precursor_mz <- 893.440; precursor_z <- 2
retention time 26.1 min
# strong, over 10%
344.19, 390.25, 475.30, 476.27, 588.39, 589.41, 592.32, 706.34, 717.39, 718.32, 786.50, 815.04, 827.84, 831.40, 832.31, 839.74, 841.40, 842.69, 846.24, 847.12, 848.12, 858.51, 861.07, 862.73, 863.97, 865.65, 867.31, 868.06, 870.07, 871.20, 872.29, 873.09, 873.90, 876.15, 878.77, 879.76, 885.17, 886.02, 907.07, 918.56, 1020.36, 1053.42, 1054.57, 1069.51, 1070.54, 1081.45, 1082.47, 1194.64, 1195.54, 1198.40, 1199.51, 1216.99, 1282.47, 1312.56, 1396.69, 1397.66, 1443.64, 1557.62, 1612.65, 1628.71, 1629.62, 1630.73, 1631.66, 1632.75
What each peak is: 390.25 = y3+ | 1198.40 = y10+ | 717.39 = b4+ | 1069.51 = y9+ | 475.30 = b2+ | 1396.69 = b10+ | 344.19 = b1+ | 831.40 = b5+ | 1194.64 = b8+ | 588.39 = b3+ | 1081.45 = b7+ | 592.32 = y5+ | 918.56 = b6+
Hits:
1. (+229.16)-NMIENSYLSDNTR | secure
Formula: C71[13C]4H121N20[15N]O27S | Calculated monoisotopic mass: 1784.8566 Da | Explained intensity: 19% | Bonds covered: 9 of 12 | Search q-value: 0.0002 | Source protein: Rho GTPase-activating protein 5 (Arhgap5, P97393) | Organism: Mus musculus | Observed mass: 1784.865 Da | Order not fixed by the main ion series: S9-D10, N11-R13

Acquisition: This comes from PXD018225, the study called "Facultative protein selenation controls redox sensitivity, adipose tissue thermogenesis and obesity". Material from Mus musculus was analysed. The proteins were cleaved with trypsin. Instrument and fragmentation method: LTQ Orbitrap Velos, CID. Fragment tolerance: 0.5 m/z.